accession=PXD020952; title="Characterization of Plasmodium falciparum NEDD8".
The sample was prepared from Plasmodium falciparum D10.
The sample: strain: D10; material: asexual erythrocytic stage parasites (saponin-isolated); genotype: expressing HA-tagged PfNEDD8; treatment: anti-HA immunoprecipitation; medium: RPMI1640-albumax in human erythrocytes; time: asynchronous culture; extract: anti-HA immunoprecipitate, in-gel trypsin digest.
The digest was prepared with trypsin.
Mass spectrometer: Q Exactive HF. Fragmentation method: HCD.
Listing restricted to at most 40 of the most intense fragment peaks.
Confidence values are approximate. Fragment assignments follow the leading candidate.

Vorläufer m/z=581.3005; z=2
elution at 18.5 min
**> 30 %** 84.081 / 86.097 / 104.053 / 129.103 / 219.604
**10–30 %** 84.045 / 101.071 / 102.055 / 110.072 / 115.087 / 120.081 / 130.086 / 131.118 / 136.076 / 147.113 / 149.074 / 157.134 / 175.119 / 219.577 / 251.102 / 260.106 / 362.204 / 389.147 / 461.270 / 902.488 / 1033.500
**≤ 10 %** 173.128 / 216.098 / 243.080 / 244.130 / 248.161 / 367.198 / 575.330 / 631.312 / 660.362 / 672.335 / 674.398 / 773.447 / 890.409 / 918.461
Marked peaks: 175.119 -> y1+ +R, 575.330 -> y4+ +LIC[Propionamide], 674.398 -> y5+ +V, 918.461 -> y7+ +DE, 1033.500 -> y8+ +D, 244.130 -> b2+ +KD, 84.045 -> immonium E-H2O, 84.081 -> immonium K-NH3, 86.097 -> immonium L/I, 102.055 -> immonium E
Peptide candidates:
- KDDEVLIC[Propionamide]R	likely
Observed mass: 1160.586 Da